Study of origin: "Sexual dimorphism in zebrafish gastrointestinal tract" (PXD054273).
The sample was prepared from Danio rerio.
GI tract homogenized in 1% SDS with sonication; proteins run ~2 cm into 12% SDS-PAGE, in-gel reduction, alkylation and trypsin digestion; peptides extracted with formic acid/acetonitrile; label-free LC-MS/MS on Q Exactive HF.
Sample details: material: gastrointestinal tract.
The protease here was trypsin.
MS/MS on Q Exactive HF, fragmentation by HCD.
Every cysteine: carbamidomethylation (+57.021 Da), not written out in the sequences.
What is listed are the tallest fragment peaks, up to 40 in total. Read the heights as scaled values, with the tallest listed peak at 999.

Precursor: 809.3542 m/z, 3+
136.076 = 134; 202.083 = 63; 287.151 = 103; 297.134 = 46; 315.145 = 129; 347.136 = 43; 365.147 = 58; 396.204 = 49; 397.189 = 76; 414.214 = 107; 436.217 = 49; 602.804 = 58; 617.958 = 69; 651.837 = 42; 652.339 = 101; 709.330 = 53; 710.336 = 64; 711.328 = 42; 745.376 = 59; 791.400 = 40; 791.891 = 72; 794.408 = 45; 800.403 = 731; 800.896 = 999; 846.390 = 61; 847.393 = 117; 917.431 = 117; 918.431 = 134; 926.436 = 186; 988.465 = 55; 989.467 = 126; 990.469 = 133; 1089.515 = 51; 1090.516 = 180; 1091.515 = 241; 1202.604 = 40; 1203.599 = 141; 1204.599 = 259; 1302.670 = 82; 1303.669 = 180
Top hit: NNSYPGMITDTMFCAGYLEGGK
Probability correct: 0.45
Other contenders: none
Observed mass: 2425.041 Da
Labelled peaks:
- y8, 794.408
- imm Y, 136.076